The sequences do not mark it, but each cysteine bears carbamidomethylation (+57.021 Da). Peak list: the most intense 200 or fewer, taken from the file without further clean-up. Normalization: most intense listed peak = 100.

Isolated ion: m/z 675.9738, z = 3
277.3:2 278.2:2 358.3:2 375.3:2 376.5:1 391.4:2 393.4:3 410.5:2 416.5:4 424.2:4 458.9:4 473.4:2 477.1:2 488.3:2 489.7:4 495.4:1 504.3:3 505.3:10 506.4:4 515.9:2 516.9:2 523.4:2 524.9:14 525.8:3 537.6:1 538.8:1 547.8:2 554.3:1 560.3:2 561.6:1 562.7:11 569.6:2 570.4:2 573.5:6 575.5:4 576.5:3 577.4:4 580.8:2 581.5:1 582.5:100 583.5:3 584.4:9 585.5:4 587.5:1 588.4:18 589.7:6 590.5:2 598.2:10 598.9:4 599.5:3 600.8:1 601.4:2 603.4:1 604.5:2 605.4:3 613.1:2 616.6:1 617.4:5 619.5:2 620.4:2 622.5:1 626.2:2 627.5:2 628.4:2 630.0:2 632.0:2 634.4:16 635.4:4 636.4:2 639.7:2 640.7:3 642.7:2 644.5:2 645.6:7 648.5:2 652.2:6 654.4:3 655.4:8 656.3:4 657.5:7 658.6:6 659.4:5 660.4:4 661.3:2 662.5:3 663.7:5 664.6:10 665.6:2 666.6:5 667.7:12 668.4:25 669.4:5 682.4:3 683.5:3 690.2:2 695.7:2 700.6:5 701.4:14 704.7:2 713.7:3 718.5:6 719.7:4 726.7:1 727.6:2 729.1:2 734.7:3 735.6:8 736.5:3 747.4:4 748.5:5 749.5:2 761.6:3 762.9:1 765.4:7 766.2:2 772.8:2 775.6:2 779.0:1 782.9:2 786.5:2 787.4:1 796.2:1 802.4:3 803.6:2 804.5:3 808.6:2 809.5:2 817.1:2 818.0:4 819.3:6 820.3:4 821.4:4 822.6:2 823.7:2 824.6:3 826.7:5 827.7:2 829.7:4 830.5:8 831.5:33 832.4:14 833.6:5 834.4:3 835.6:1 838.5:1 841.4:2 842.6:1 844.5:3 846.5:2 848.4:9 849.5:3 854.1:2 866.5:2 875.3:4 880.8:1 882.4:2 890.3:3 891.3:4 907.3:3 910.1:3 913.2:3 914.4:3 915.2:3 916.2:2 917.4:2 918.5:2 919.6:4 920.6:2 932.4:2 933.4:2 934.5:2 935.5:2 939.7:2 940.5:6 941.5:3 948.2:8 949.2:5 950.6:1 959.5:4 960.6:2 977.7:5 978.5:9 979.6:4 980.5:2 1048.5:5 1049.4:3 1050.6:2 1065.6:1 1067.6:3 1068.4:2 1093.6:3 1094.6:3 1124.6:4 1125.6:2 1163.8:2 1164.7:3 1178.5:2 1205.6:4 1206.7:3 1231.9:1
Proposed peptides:
- MDKPEFANDFYYNIMK [tentative, 60%]
- MDKPEFANDFYYNMIK [tentative, 40%]
Another sequence also explains some of the peaks.
Annotation, taking the likeliest candidate: y4 505.3; y5 668.4; y6 831.5; y7 978.5; y8 1093.6; y15^2 948.2; b5 601.4; b6 748.5; b8 933.4; b9 1048.5; b9^2 524.9; b10^2 598.2; b5-NH3 584.4; y4+i 506.4; b5-NH3+i 585.5; y5+i 669.4; b6+i 749.5; y6+i 832.4; b8+i 934.5; y7+i 979.6; b9+i 1049.4

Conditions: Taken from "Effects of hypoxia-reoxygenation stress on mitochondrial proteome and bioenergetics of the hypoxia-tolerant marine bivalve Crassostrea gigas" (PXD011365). The biological source of the sample is Magallana gigas. Proteins were subjected to digestion with trypsin. Expect fragment mass errors of up to 0.5 m/z.